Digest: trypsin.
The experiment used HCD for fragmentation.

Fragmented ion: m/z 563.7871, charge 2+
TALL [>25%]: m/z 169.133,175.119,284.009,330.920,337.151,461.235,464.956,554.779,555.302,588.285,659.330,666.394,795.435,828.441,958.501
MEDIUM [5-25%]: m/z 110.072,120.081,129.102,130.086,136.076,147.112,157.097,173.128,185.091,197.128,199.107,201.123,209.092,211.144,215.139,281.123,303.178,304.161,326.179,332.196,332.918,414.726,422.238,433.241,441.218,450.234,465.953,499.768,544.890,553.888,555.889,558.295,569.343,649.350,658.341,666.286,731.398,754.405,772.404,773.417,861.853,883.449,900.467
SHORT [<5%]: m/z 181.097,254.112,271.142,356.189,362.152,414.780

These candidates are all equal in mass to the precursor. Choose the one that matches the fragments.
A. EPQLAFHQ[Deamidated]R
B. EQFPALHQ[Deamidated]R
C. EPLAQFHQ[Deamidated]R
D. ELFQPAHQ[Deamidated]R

Option A.

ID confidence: 99%
Peaks accounted for:
110.072 immonium H
120.081 immonium F
175.119 y1
199.107 a2
209.092 b2-H2O
304.161 y2
332.196 internal-LAF
337.151 b3-H2O
441.218 y3
450.234 b4-H2O
554.779 precursor-H2O^2+
588.285 y4
659.330 y5
772.404 y6
883.449 y7-NH3
900.467 y7